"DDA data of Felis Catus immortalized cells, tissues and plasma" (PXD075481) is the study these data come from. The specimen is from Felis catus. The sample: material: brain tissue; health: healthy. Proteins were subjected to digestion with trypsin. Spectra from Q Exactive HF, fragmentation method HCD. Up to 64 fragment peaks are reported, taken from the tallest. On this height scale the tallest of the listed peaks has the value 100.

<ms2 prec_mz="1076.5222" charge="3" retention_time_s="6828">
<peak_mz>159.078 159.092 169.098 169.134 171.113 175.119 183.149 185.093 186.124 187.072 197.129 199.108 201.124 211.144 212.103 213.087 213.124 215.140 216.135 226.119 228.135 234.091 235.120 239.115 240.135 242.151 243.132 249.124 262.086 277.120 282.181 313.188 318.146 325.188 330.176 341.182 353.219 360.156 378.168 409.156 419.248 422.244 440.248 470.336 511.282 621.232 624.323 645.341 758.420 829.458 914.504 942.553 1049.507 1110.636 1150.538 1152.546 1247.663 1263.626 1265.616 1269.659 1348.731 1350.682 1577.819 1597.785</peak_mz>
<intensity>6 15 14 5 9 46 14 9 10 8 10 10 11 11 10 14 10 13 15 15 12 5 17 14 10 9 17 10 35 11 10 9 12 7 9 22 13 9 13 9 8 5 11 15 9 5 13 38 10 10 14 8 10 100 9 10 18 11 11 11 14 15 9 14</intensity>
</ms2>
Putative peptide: TC[+57.0215]FETFPDKVAIQLNDTHPALAIPELMR (0.90)
Modified residues: carbamidomethylation on C2
Elemental formula: C144H227N37O43S2
Cleavages seen: 11 of 27
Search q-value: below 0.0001
Source protein: Alpha-1,4 glucan phosphorylase (PYGL, A0ABI7VWS2)
Species: Felis catus
Assignments:
y1: 175.12
a2: 234.09
b2: 262.09
int(PAL): 282.18
int(AIQ): 313.19
int(PDK): 341.18
int(PALA): 353.22
int(FPD): 360.16
int(FET): 378.17
b3: 409.16
y3: 419.25
int(PDKV): 440.25
b5-H2O: 621.23
y5: 645.34
y6: 758.42
y7: 829.46
y8: 942.55
y10: 1110.64
y12: 1348.73
y14: 1577.82